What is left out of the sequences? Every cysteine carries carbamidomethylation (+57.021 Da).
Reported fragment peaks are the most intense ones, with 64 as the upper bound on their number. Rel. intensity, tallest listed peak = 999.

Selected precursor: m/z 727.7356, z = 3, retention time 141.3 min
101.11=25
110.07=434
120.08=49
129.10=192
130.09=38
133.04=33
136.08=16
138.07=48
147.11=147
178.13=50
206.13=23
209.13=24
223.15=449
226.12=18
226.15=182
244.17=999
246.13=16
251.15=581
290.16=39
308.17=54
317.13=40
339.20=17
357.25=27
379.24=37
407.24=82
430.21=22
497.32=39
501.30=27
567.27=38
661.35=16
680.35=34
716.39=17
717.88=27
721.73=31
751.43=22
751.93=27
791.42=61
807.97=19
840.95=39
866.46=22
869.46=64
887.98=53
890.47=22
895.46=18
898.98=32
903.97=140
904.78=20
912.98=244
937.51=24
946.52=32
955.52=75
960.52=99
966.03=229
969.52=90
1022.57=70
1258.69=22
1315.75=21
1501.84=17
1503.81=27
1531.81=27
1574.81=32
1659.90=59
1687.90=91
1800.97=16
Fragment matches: y1 147.11 | y2 244.17 | y3 357.25 | y5 501.30 | y12 1315.75 | y14 1501.84 | y14++ 751.43 | y15++ 807.97 | y16++ 887.98 | y18++ 966.03 | y19++ 1022.57 | b2 251.15 | b3 308.17 | b4 407.24 | b5 567.27 | b6 680.35 | b8 866.46 | b12++ 661.35 | b13++ 717.88 | b14++ 791.42 | b15++ 840.95 | b16++ 869.46 | b17++ 912.98 | b18++ 969.52 | y1-H2O 129.10 | y1-NH3 130.09 | y2-H2O 226.15 | b3-H2O 290.16 | b17-H2O++ 903.97 | b18-H2O++ 960.52 | a2 223.15 | a4 379.24 | precursor-H2O+++ 721.73 | GVC internal 317.13 | IGVC internal 430.21 | immonium K 101.11 | immonium H 110.07 | immonium F 120.08 | immonium C(cam) 133.04 | y14++ M+1 751.93
Plausible peptides:
1) HIGVCISVANNRLFVGSIPK: 50%
2) HLGVCISVANNRLFVGSIPK: 50%
Mass alone cannot separate the I and L versions.

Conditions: The analysed material came from Homo sapiens. Recorded for this sample: material: brain; extract: sarkosyl-insoluble fraction; method: label-free LC-MS/MS, Q Exactive Plus. The peptides come from proteins digested with trypsin. The fragmentation method was HCD.